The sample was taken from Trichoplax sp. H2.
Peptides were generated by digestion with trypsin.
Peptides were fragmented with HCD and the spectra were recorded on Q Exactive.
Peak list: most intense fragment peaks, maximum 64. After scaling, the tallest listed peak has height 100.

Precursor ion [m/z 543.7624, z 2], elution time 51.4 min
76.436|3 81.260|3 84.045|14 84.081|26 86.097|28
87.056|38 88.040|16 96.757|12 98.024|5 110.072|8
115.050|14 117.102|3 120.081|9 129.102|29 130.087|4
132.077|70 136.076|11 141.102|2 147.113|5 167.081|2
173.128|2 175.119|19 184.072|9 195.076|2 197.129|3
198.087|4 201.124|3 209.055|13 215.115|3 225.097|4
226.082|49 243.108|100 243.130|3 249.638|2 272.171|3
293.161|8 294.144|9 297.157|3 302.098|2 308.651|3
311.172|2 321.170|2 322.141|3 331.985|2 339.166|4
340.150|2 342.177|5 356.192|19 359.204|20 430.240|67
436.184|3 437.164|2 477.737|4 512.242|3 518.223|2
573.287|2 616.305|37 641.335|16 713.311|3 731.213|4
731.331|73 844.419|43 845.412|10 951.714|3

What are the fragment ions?
175.119 -> y1 | 359.204 -> y3 | 430.240 -> y4 | 616.305 -> y6 | 731.331 -> y7 | 844.419 -> y8 | 243.108 -> b2 | 356.192 -> b3 | 342.177 -> y3-NH3 | 477.737 -> y9-H2O++ | 225.097 -> b2-H2O | 226.082 -> b2-NH3 | 339.166 -> b3-NH3 | 87.056 -> a1 | 215.115 -> a2 | 302.098 -> internal DAD | 84.045 -> Q-NH3 immonium | 86.097 -> L/I immonium | 88.040 -> D immonium

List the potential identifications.
NQIDADAPSR (very high, 99%)

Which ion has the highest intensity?
m/z: 243.108 | Ion: b2 | Description: the first 2 residues (NQ), charge 1+

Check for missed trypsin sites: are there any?
No, none.

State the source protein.
RRM domain-containing protein (TRIADDRAFT_62320, B3SDG4, Trichoplax adhaerens), residues 633 to 642.

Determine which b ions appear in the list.
b2 and b3.